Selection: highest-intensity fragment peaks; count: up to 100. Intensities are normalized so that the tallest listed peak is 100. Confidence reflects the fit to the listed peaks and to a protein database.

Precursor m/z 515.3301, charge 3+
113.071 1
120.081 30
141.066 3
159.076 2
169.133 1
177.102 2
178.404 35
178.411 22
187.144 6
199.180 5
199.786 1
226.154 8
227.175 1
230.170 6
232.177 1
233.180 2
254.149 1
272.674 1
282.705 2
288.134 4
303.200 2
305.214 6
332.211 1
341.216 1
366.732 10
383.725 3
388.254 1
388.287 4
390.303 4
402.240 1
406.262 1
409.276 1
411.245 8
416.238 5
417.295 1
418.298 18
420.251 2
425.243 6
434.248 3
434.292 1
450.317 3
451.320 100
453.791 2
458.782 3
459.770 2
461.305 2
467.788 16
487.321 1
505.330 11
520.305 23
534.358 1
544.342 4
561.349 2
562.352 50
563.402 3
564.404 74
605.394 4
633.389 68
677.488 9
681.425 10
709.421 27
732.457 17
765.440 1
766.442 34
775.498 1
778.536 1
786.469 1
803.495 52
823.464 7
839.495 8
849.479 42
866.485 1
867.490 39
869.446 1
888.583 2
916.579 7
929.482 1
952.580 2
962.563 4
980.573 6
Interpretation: [TMTpro]-ISGFGTLLK[TMTpro]
Assignment confidence: 0.99
Mods: a TMTpro tag on the N-terminus and a TMTpro tag on K9
Monoisotopic mass: 1542.9631 Da
Taxon: Homo sapiens
Neutral mass: 1542.968 Da
Order not fixed by the main ion series: none
Peak labels: imm F (120.081), int(GT-H2O) (141.066), int(GT) (159.076), int(LL-CO) (199.180), int(LL) (227.175), y_2 2+ (282.705), whole tag (305.214), a_1 (390.303), y_5-H2O 2+ (409.276), b_1 (418.298), y_1-NH3 (434.292), y_1 (451.320), b_2-H2O (487.321), b_2 (505.330), a_3 (534.358), b_3-H2O (544.342), b_3 (562.352), y_2 (564.404), y_3 (677.488), a_4 (681.425), b_4 (709.421), b_5 (766.442), y_4 (778.536), a_6 (839.495), b_6-H2O (849.479), b_6 (867.490), a_7 (952.580), b_7-H2O (962.563), b_7 (980.573)

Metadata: The sample derives from Homo sapiens. Cleavage enzyme: trypsin. Spectra from Orbitrap Fusion Lumos, fragmentation method HCD.